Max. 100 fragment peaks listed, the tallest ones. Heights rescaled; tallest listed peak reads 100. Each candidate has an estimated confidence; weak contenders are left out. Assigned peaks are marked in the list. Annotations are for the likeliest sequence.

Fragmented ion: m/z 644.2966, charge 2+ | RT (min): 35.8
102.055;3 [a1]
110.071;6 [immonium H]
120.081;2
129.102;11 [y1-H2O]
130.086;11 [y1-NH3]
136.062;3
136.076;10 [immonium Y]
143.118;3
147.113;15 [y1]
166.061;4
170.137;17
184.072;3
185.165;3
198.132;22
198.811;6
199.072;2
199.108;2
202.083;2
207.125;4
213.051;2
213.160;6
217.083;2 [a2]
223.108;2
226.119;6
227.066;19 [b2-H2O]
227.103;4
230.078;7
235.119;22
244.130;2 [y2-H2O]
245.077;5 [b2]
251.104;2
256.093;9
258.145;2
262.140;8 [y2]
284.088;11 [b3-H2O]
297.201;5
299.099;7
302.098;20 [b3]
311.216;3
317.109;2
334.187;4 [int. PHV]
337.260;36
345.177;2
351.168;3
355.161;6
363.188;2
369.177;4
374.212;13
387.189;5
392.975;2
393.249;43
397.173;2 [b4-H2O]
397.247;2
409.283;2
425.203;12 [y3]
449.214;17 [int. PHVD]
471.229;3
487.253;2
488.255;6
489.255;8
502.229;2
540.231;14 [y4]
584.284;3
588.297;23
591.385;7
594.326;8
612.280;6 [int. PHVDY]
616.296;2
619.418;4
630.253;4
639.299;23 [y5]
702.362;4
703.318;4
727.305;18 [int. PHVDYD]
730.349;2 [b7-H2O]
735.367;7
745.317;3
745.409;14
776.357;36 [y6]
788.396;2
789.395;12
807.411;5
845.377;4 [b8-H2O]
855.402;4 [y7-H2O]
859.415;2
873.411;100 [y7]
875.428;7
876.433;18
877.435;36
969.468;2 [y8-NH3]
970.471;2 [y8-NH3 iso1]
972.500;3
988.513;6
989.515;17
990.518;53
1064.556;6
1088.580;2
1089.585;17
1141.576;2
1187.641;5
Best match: EDGLPHVDYDK
Posterior probability: 99%
Mods: none
Molecular formula: C56H82N14O21
Bond coverage: 9 of 10
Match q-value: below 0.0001
Source protein: Ion-translocating oxidoreductase complex subunit B (rnfB, A0AAE6IX08)
Precursor neutral mass: 1286.579 Da
Looks chimeric with: NDSYAFPQESK/2 at m/z 643.29, with 230.078: b2; 317.109: b3; 363.188: y3; 588.297: y5; 735.367: y6

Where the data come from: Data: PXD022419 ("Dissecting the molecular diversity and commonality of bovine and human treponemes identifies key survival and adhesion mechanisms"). The sample: organism: Treponema phagedenis; material: cell pellet. The enzyme used for digestion was trypsin. Acquired on Q Exactive.